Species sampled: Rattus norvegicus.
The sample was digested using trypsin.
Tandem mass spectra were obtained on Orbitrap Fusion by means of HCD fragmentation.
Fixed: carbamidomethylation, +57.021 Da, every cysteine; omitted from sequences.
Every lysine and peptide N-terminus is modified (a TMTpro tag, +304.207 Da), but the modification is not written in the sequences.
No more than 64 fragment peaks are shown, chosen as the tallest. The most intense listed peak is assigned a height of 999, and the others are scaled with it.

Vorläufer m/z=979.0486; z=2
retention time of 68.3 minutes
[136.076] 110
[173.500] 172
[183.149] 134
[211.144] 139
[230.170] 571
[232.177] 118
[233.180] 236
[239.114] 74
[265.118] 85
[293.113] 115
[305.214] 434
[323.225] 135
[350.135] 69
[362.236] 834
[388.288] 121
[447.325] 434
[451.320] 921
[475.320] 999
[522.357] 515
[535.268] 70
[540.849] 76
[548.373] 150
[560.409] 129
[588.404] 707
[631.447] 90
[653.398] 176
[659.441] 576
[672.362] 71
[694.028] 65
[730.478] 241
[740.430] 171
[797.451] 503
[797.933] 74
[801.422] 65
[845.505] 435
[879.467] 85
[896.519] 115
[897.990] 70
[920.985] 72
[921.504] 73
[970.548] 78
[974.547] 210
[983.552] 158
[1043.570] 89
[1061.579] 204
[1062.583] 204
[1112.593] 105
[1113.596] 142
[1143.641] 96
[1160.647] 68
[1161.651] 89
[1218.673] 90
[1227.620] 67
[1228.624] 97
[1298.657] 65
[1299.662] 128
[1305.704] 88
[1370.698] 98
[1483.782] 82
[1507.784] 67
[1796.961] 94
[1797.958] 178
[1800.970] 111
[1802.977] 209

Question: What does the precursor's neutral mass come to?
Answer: Using (m/z − 1.00728) × 2, the mass is 1956.083 Da.

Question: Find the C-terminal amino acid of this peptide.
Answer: That is lysine (K).

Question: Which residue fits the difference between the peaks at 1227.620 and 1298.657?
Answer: With a residue mass of 71.037, alanine (A) matches the gap of 71.037.

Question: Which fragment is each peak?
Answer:
b2 475.32
y1 451.32
b1 362.24
b3 588.40
b4 659.44
y2 522.36
y5 797.45
b6 845.51
tag ion 305.21
a2 447.33
b5 730.48
b7 974.55
b8+i 1062.58
b8 1061.58
y3 653.40
y4 740.43
y7 983.55
y8+i 1113.60
a3 560.41
y6 896.52
y8 1112.59
y9+i 1228.62
a4 631.45
b9+i 1161.65
b8-H2O 1043.57
b9 1160.65
y9 1227.62
y10 1298.66

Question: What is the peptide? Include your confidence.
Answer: GILAADESVGSMAK (confidence 99%)

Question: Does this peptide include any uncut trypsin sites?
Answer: Count: 0.

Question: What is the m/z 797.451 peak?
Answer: The peak at m/z 797.451 is the ion y5, which here means the last 5 residues (GSMAK), charge 1+.

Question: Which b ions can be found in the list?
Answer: b1, b2, b3, b4, b5, b6, b7, b8 and b9.